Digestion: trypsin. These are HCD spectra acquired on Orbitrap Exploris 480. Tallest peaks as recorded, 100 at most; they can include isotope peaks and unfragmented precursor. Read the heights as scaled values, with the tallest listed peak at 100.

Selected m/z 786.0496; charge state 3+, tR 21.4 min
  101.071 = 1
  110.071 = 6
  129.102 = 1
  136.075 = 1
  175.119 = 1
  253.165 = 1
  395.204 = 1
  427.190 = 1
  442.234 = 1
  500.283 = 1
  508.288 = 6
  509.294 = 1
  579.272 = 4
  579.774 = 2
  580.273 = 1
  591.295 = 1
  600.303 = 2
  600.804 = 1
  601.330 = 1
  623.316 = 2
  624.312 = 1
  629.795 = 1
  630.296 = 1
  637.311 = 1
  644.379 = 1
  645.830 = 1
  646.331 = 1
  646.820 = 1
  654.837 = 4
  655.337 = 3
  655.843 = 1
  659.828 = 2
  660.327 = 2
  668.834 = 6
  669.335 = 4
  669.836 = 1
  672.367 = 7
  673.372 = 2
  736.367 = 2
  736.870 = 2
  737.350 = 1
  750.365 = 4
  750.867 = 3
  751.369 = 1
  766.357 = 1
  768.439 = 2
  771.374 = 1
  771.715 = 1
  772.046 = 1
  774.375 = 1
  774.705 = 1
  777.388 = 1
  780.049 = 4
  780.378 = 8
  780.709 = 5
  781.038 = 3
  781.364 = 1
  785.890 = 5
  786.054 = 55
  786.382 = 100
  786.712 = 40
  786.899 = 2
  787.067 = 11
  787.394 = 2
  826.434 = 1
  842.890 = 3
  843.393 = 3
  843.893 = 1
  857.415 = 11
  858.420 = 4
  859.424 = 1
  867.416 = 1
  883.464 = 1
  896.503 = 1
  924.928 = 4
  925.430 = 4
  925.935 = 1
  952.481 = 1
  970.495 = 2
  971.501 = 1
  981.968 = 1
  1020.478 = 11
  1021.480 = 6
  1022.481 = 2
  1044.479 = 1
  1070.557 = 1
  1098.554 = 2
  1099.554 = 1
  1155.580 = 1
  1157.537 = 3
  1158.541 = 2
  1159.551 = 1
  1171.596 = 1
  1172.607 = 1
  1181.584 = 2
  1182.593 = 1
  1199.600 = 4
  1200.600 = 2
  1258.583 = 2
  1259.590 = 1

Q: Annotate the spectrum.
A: 175.119 (y1) | 395.204 (y3) | 508.288 (y4) | 623.316 (y5) | 857.415 (y7) | 1020.478 (y8) | 1157.537 (y9) | 579.272 (y9^2) | 1258.583 (y10) | 629.795 (y10^2) | 842.890 (y15^2) | 500.283 (b4) | 601.330 (b5) | 672.367 (b6) | 826.434 (b8) | 883.464 (b9) | 442.234 (b9^2) | 970.495 (b10) | 1098.554 (b11) | 1199.600 (b12) | 600.303 (b12^2) | 668.834 (b13^2) | 750.365 (b14^2) | 867.416 (b16^2) | 924.928 (b17^2) | 253.165 (b2-NH3) | 952.481 (b10-H2O) | 1181.584 (b12-H2O) | 591.295 (b12-H2O^2) | 659.828 (b13-H2O^2) | 1070.557 (a11) | 780.049 (prec-H2O^3) | 780.378 (prec-NH3^3) | 786.054 (prec^3) | 427.190 (int. PGGSQ) | 101.071 (immonium Q) | 110.071 (immonium H) | 136.075 (immonium Y) | 509.294 (y4 isotope) | 579.774 (y9^2 isotope) | 580.273 (y9^2 2nd isotope) | 600.804 (b12^2 isotope) | 630.296 (y10^2 isotope) | 660.327 (b13-H2O^2 isotope) | 669.335 (b13^2 isotope) | 669.836 (b13^2 2nd isotope) | 673.372 (b6 isotope) | 750.867 (b14^2 isotope) | 751.369 (b14^2 2nd isotope) | 780.709 (prec-NH3^3 isotope) | 781.038 (prec-NH3^3 2nd isotope) | 786.382 (prec^3 isotope) | 786.712 (prec^3 2nd isotope) | 843.393 (y15^2 isotope) | 843.893 (y15^2 2nd isotope) | 858.420 (y7 isotope) | 859.424 (y7 2nd isotope) | 925.430 (b17^2 isotope) | 925.935 (b17^2 2nd isotope) | 971.501 (b10 isotope) | 1021.480 (y8 isotope) | 1022.481 (y8 2nd isotope) | 1099.554 (b11 isotope) | 1158.541 (y9 isotope) | 1159.551 (y9 2nd isotope) | 1182.593 (b12-H2O isotope) | 1200.600 (b12 isotope) | 1259.590 (y10 isotope)

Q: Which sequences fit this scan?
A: LRTETAPGGSQTHYAYDLYGR (99%)

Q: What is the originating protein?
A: YD repeat protein (Amuc_0983, B2UQS7), residues 554 to 574; it is shared, with other genes numbering 1.

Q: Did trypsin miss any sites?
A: The chain stayed uncut after R2, which makes 1.